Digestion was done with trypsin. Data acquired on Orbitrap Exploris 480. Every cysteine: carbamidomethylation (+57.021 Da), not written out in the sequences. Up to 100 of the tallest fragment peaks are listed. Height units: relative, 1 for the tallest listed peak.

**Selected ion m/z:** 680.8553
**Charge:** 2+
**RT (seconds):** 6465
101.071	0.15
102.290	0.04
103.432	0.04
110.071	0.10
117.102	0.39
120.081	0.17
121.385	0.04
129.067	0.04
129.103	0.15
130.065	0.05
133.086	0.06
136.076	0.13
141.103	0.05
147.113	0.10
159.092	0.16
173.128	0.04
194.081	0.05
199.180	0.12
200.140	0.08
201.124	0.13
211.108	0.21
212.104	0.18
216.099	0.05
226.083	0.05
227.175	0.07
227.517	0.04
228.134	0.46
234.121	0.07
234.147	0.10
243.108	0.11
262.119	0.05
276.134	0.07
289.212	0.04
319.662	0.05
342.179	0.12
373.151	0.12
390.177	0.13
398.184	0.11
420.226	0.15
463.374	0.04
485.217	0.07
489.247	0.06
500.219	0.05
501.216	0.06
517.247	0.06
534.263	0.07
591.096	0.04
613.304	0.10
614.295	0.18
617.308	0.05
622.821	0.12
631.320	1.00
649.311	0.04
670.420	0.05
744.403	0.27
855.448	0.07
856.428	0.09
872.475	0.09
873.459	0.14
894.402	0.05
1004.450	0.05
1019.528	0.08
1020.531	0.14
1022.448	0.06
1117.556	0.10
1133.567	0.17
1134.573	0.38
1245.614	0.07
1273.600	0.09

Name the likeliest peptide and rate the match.
VQNFQLPNWSK
Estimated confidence: 0.99
Competing matches: none found

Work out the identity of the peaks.
631.320 (y5), 228.134 (b2), 744.403 (y6), 211.108 (b2-NH3), 614.295 (y5-NH3), 212.104 (internal-PN), 1133.567 (y9), 120.081 (immonium F), 159.092 (immonium W), 420.226 (y3), 101.071 (immonium Q), 129.103 (y1-H2O), 390.177 (internal-QNF), 342.179 (b3), 398.184 (internal-PNW), 243.108 (internal-QN), 234.147 (y2), 147.113 (y1), 613.304 (y5-H2O), 872.475 (y7), 200.140 (a2), 1019.528 (y8), 855.448 (y7-NH3), 276.134 (internal-FQ), 534.263 (y4), 485.217 (internal-PNWS), 489.247 (b4), 517.247 (y4-NH3), 617.308 (b5), 262.119 (internal-NF)

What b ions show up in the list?
b2, b3, b4 and b5.

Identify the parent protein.
COX3 mRNA-specific translational activator PET494 (PET494, P07390), residues 264 to 274.

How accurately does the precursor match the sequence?
The theoretical value, m/z 680.8540, yields a relative error of +1.8 ppm.